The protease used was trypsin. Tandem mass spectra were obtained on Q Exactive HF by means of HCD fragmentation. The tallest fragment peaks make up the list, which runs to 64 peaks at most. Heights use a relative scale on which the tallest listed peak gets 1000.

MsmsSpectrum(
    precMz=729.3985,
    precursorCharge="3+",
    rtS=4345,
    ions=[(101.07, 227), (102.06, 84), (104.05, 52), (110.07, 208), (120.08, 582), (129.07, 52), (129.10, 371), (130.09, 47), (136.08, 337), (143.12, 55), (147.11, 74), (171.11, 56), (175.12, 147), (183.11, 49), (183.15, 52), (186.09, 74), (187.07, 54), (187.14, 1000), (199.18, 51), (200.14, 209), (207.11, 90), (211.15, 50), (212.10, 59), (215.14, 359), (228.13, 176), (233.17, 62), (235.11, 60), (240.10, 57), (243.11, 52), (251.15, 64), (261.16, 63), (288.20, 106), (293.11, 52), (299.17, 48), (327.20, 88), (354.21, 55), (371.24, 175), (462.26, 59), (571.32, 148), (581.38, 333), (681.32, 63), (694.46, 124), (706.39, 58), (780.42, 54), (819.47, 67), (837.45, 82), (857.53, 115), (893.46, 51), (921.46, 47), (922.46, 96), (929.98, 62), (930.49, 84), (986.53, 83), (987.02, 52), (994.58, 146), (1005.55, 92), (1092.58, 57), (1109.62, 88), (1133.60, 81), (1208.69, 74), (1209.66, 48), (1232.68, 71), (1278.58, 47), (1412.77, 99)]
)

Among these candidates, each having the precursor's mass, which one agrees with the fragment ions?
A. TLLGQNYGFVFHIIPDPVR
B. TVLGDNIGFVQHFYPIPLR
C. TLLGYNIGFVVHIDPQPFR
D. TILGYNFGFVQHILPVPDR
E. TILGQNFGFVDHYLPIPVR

The peptide is TILGQNFGFVDHYLPIPVR (E).

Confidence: 0.99
Assignments: 101.07: Q immonium; 110.07: H immonium; 120.08: F immonium; 136.08: Y immonium; 143.12: internal-LG-CO; 171.11: internal-LG; 175.12: y1; 183.15: internal-LP-CO; 186.09: internal-GQ; 187.14: a2; 211.15: internal-LP; 215.14: b2; 243.11: internal-QN; 299.17: internal-LGQ; 354.21: y3-NH3; 371.24: y3; 581.38: y5; 694.46: y6; 780.42: y13^2+; 837.45: y14^2+; 857.53: y7; 921.46: y16-NH3^2+; 929.98: y16^2+; 986.53: y17^2+; 994.58: y8; 1092.58: y9-NH3; 1109.62: y9; 1208.69: y10; 1412.77: y12